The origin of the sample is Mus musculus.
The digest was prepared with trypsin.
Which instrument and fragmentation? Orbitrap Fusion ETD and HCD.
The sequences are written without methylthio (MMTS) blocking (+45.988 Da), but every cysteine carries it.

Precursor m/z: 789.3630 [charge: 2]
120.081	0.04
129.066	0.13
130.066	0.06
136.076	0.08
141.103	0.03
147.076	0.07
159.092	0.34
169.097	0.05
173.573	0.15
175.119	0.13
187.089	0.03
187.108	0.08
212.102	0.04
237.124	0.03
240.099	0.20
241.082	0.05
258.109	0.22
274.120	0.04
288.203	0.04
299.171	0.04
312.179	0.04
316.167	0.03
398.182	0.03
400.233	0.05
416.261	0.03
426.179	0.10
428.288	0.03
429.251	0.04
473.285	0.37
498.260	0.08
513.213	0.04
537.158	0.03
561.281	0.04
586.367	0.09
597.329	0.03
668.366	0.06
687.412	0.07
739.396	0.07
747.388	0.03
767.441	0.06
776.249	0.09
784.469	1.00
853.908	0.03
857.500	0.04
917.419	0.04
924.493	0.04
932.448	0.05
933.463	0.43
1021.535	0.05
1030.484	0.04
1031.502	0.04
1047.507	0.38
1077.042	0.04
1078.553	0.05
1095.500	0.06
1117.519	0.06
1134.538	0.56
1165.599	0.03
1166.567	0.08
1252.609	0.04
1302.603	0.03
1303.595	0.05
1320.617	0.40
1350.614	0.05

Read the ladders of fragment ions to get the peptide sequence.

The uncharged mass of the precursor at m/z 789.3630 (2+) is 1576.711 Da.

The y series is read from the C-terminus and starts from water plus a proton (19.018):
y1 175.119: +156.101 = R
y2 288.203: +113.084 = L/I
y3 416.261: +128.058 = Q
y4 473.285: +57.024 = G
y5 586.367: +113.082 = L/I
y6 687.412: +101.045 = T
y7 784.469: +97.057 = P
y8 933.463: +148.994 = C(+45.99)
y9 1047.507: +114.044 = N
y10 1134.538: +87.031 = S
y11 1320.617: +186.079 = W
From the last y ion up to MH+: 257.10 = possibly A + W, or E + Q

Reading, N- to C-terminus: {257.10}WSNCPTLGQLR (unresolved stretches are given as masses). I and L are not distinguished.

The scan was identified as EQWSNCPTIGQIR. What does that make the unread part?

257.10 Da is EQ, whose residues add up to 257.101.
Whole peptide: calculated 1576.713 Da, measured 1576.711.

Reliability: confident, 99%
Identified fragments: y7 784.47, y10 1134.54, y8 933.46, y11 1320.62, y9 1047.51, y4 473.29, imm. W 159.09, b2 258.11, b2-H2O 240.10, y1 175.12, b3-H2O 426.18, y5 586.37, b6-H2O 776.25, y6 687.41, y7-NH3 767.44, y10-NH3 1117.52, b2-NH3 241.08, y11-NH3 1303.60, y2 288.20, IGQ internal 299.17, y9-NH3 1030.48, WS internal 274.12, b4-H2O 513.21, y11-H2O 1302.60, y3 416.26, WSNC internal 537.16